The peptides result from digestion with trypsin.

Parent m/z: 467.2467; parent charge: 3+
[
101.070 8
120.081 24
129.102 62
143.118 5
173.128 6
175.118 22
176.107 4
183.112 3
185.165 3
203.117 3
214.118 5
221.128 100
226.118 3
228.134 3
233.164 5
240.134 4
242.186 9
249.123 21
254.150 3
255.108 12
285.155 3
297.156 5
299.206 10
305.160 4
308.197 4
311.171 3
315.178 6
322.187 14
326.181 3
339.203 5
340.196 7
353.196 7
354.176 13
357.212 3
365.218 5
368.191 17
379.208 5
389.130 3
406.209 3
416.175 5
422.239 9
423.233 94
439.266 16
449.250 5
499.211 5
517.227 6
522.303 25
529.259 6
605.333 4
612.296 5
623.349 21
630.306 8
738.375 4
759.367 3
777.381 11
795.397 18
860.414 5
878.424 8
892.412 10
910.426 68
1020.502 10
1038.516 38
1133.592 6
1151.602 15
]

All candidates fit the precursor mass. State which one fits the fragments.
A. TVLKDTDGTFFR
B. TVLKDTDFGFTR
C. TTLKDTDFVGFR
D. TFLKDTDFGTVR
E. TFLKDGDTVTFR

Choice E, TFLKDGDTVTFR. b and y ions matched to peaks: 2 for A, 2 for B, 3 for C, 7 for D and 14 for E.

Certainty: almost certain
Matched peaks: 175.118 is y1+; 322.187 is y2+; 423.233 is y3+; 522.303 is y4+; 623.349 is y5+; 738.375 is y6+; 795.397 is y7+; 910.426 is y8+; 1038.516 is y9+; 1151.602 is y10+; 249.123 is b2+; 605.333 is b5+; 777.381 is b7+; 878.424 is b8+; 305.160 is y2-NH3+; 406.209 is y3-NH3+; 203.117 is y3-H2O++; 892.412 is y8-H2O+; 1020.502 is y9-H2O+; 1133.592 is y10-H2O+; 759.367 is b7-H2O+; 860.414 is b8-H2O+; 221.128 is a2+; 242.186 is internal LK; 357.212 is internal LKD; 389.130 is internal DGDT; 416.175 is internal KDGD; 120.081 is Imm-F